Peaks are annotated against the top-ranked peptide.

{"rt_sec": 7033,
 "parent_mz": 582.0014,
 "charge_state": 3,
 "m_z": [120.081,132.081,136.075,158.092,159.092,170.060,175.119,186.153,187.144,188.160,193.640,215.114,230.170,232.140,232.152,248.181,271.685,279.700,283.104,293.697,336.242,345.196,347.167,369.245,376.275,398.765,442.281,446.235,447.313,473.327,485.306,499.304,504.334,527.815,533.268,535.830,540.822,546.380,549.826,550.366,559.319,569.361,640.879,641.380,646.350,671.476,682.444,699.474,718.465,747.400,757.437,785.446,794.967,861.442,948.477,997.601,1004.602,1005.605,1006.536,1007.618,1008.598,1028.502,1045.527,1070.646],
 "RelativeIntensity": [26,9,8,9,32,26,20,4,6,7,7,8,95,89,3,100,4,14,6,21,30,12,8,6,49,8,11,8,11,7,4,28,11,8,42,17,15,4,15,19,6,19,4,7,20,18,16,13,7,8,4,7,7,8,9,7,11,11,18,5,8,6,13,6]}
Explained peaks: 158.092 [y1-NH3], 175.119 [y1], 193.640 [b1++], 215.114 [y2-NH3], 230.170 [tag ion], 232.140 [y2], 293.697 [b3++], 347.167 [y3], 398.765 [b5++], 442.281 [b6++], 446.235 [y4], 499.304 [b7++], 533.268 [y5], 540.822 [b8-H2O++], 549.826 [b8++], 569.361 [b3-NH3], 640.879 [b10-H2O++], 646.350 [y6], 671.476 [a4], 682.444 [b4-NH3], 699.474 [b4], 747.400 [y7], 785.446 [b13++], 861.442 [y8], 948.477 [y9], 997.601 [b7], 1028.502 [y10-NH3], 1045.527 [y10]
Candidate: (+229.16)-RVTIPSNTISVN(+0.98)GR
Probability: 0.99
PTMs: a TMT 6/10/11-plex tag on the N-terminus and deamidation on N12; Chemical formula: C71[13C]4H131N22[15N]O24; Calculated mass: 1742.9842 Da; Precursor error: -1.0 ppm; Intensity explained: 51%; Backbone bonds with an ion: 12 of 13; Source protein: Cordon-bleu protein-like 1 (COBLL1, Q53SF7); Organism: Homo sapiens; Residues whose order the peaks leave open: V2-T3

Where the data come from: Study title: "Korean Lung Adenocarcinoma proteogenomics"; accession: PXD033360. The sample was prepared from Homo sapiens. The digest was prepared with trypsin. Run on Q Exactive, fragmented with HCD.